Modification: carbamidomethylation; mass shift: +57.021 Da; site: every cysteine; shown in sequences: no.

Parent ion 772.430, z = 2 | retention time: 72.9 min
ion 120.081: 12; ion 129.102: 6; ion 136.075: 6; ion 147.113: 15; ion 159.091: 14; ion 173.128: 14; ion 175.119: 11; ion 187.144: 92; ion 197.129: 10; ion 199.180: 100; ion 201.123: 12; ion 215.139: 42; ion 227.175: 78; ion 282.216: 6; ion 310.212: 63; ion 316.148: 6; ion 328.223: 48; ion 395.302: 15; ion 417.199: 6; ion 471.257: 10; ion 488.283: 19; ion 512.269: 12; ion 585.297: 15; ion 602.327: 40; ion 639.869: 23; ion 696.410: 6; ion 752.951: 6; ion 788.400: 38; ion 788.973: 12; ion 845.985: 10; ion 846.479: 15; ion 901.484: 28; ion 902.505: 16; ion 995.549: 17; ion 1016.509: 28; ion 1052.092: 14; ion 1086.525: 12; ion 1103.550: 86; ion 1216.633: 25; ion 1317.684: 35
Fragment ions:
y1: 147.113
y4: 488.283
y5: 602.327
y6: 788.400
y7: 901.484
y8: 1016.509
y9: 1103.550
y10: 1216.633
y11: 1317.684
b2: 227.175
b3: 328.223
y1-H2O: 129.102
y4-NH3: 471.257
y5-NH3: 585.297
y9-NH3: 1086.525
b3-H2O: 310.212
a2: 199.180
int(IS-CO): 173.128
int(LT-CO): 187.144
int(LT-H2O): 197.129
int(IS): 201.123
int(LT): 215.139
int(ISD): 316.148
int(TISD): 417.199
immonium W: 159.091
What it could be:
  ILTISDLWNNNLK - 99%
Modified residues: none
Intensity explained: 82%
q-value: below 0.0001
From protein: Eukaryotic translation initiation factor 4G1, isoform B (eIF4G1, A8DZ29)
Protein positions: 1675-1687
Taxon: Drosophila melanogaster
Neutral mass: 1542.845 Da
Order not fixed by the main ion series: N10-L12

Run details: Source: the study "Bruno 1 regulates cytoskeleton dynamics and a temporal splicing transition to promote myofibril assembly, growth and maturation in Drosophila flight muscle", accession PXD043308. Taxon: Drosophila melanogaster. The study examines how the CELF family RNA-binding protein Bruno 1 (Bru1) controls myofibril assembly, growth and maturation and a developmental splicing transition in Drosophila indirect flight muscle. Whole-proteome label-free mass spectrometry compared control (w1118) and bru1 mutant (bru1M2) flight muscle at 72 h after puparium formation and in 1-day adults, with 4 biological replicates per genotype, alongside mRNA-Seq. Sample details: material: flight muscle. The peptides come from proteins digested with trypsin. For these measurements the instrument was Q Exactive HF and fragmentation was done by HCD.